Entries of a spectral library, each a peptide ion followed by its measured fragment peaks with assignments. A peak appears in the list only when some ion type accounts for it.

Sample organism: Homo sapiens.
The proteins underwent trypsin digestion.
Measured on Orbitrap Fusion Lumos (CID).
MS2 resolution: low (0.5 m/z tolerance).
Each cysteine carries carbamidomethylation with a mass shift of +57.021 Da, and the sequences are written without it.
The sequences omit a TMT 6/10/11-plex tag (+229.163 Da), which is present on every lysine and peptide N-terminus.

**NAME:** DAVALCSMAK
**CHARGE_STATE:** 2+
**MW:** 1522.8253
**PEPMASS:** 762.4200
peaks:
345.2,569 b1
376.3,500 y1
377.3,144 y1 13C
388.2,147 a2
416.2,624 b2
417.2,170 b2 13C
447.3,271 y2
487.3,217 a3
515.2,999 b3
578.3,306 y3
579.3,145 y3 13C
586.3,813 b4
665.4,476 y4
699.4,474 b5
825.4,656 y5
859.5,277 b6
938.5,419 y6
1009.5,605 y7
1060.5,173 b8-NH3
1148.6,178 b9
1179.6,206 y9
Confidence: 99%